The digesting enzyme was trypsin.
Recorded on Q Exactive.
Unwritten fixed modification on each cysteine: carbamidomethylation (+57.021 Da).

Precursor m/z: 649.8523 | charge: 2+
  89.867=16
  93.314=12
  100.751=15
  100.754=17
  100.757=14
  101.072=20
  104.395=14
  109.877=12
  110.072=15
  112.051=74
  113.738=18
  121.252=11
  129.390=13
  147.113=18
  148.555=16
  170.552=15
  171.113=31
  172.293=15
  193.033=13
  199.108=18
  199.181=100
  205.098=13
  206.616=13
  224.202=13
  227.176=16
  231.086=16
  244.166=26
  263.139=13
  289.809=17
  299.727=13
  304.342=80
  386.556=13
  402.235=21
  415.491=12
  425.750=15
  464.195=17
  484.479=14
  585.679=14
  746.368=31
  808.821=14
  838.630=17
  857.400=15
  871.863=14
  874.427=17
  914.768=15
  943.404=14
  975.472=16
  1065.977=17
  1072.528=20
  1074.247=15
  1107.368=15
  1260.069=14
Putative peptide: LLPTQSAADSAPK
P(correct): 0.99
Alternative assignments: none found
Monoisotopic mass: 1297.6878 Da
Error: +1.7 ppm
Explained intensity: 29%
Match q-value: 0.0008
Order taken from the database: S6-D9, S10-A11
Ions assigned:
199.18,a2
746.37,y8
244.17,y2
402.24,y4
1072.53,y11
101.07,imm(Q)
147.11,y1
874.43,y9
975.47,y10
227.18,b2
857.40,y9-NH3